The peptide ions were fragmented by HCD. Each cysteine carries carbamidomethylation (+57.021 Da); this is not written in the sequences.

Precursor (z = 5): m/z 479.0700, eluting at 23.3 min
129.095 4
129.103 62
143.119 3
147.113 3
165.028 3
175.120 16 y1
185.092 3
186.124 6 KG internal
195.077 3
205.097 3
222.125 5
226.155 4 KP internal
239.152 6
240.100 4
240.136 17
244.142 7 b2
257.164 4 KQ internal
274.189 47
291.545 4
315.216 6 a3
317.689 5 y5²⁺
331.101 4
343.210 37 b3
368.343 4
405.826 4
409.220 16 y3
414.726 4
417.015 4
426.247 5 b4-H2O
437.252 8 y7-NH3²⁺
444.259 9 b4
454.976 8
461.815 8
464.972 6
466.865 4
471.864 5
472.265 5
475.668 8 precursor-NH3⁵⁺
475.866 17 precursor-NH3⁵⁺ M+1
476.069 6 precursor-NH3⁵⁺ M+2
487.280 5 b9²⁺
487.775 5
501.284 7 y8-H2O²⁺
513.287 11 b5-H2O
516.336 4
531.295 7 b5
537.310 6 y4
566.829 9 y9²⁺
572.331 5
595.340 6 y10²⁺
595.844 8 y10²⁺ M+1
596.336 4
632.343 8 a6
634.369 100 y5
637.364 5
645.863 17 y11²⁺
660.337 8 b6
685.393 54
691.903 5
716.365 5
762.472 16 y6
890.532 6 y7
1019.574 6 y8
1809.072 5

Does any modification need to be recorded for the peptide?
No reportable modification.

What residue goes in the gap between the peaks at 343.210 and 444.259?
A gap of 101.049 fits threonine (T), residue mass 101.048.

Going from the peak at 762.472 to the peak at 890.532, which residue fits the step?
The gap comes to 128.060. The residue that fits is glutamine (Q), residue mass 128.059.

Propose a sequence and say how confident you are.
RSVTSEKGKQTGLEQKPKFSR (99%)

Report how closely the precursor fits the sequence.
Theoretical m/z = 479.0679, thus error = +4.4 ppm.

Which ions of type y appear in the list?
y1, y3, y4, y5, y6, y7, y8, y9, y10 and y11.

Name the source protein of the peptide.
Synaptotagmin-16 (SYT16, Q17RD7), residues 209 to 229.

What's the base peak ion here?
m/z 634.369 is y5: the last 5 residues (PKFSR), charge 1+.